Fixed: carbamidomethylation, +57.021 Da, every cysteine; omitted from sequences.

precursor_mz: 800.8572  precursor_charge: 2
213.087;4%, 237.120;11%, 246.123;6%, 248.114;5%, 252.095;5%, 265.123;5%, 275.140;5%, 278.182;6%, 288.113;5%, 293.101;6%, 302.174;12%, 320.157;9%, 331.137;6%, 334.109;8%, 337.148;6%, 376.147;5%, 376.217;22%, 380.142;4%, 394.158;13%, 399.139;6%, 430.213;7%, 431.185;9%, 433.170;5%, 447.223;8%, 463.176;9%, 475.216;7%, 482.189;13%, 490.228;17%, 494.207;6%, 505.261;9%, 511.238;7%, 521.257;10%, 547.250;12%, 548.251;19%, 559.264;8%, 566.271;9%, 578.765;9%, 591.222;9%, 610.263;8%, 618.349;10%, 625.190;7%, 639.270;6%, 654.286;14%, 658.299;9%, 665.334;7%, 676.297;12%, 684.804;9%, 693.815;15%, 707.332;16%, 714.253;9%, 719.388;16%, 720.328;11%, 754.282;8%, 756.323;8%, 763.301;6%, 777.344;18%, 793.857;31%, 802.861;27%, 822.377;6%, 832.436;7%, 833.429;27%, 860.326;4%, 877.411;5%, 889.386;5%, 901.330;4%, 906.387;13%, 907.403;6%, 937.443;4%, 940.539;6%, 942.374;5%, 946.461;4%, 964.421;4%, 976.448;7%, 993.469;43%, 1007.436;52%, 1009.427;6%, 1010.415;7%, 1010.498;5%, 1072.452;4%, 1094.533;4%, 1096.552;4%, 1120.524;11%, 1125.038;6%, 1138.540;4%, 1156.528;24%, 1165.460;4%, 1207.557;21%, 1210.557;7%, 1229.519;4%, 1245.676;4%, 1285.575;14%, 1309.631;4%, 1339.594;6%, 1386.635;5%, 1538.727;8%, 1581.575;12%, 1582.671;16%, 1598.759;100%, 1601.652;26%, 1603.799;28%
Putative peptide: TYESLTETEGPDMK
Match probability: 99%
Close rivals: nothing close
PTMs: none
Calculated mass: 1599.6974 Da
Error: +1.5 ppm
Matched intensity: 19%
Cleavages seen: 9 of 13
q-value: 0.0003
Protein match: IQ and AAA domain-containing protein 1-like (Iqca1l, A6H690)
Position in protein: 280-293
Measured neutral mass: 1599.700 Da
Annotated peaks: y9+ at 1007.44, y11+ at 1207.56, y7+ at 777.34, y4+ at 490.23, y8+ at 906.39, b3+ at 394.16, y5+ at 547.25, y6+ at 676.30, a2+ at 237.12, y10+ at 1120.52, y6-H2O+ at 658.30, b4-H2O+ at 463.18, b8-H2O+ at 907.40, b2+ at 265.12, b3-H2O+ at 376.15

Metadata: The specimen is from Mus musculus. Sample conditions: material: sperm from caudal epididymis; time: 8 weeks old; multiplexed genotypes: Tmem232 knockout and wild type. The proteins had been digested by trypsin. Instrument of acquisition: timsTOF Pro. Fragments with a clear isotope pattern were recalculated as singly charged ions.